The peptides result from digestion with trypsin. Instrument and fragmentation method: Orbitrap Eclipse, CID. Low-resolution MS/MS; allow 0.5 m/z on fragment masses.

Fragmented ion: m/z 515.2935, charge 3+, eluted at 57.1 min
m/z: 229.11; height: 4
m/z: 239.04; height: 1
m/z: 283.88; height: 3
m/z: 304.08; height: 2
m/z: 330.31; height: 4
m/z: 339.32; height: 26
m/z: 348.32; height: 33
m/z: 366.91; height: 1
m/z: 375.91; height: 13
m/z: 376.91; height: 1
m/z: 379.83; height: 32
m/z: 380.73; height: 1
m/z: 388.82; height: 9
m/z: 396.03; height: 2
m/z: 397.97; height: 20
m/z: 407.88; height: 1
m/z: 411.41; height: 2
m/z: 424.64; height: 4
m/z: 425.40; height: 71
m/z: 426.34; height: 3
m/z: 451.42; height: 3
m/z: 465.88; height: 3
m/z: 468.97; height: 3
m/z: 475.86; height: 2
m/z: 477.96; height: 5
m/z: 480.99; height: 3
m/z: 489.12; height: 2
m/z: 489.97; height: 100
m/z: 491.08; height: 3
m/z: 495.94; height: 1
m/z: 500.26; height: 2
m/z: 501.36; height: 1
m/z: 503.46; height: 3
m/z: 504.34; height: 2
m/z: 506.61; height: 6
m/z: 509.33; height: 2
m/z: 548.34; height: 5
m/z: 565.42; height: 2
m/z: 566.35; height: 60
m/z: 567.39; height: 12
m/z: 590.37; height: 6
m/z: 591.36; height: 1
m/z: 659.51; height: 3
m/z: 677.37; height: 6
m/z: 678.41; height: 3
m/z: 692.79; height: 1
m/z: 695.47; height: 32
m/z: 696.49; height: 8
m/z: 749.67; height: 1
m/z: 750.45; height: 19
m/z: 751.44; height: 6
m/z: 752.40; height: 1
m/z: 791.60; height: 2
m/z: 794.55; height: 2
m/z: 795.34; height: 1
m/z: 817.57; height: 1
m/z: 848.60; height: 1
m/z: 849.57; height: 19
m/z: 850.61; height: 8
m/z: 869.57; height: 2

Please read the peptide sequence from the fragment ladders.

From precursor m/z 515.2935 and charge 3+, the neutral mass comes to 1542.859 Da.

y series, read from the C-terminus, beginning at water plus a proton (19.018):
y1 451.42: +432.40 = K(+304.21)
y2 566.35: +114.93 = D
y3 695.47: +129.12 = E
y4 794.55: +99.08 = V
What is left from the last y ion to MH+: 749.32 = a gap, not read here

With a proton (1.007) as the starting point, the b ladder from the N-terminus reads:
b 590.37: +589.36 = a mass that would fit E + R, or V + W, after taking off the terminal +304.21
b 750.45: +160.08 = C(+57.02)
b 849.57: +99.12 = V
Final b -> MH+ less water: 676.29 = a gap, not read here

Partial sequence: <gap 589.36>C[Carbamidomethyl]VEDK[TMTpro].

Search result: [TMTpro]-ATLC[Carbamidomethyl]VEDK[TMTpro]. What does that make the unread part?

The gap of 589.36 is [TMTpro]-ATL, calculated 589.376.
The whole peptide comes to 1542.857 Da, against 1542.859 measured.

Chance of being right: 99%
Assignments: 489.97 [b6²⁺], 425.40 [b5²⁺], 566.35 [y2], 348.32 [a1], 695.47 [y3], 397.97 [y4²⁺], 750.45 [b4], 849.57 [b5], 375.91 [b4²⁺], 567.39 [y2 isotope], 388.82 [y4-H2O²⁺], 850.61 [b5 isotope], 696.49 [y3 isotope], 751.44 [b4 isotope], 677.37 [y3-H2O], 590.37 [b3], 477.96 [y5²⁺], 548.34 [y2-H2O], 451.42 [y1], 283.88 [y2²⁺], 794.55 [y4], 591.36 [b3 isotope]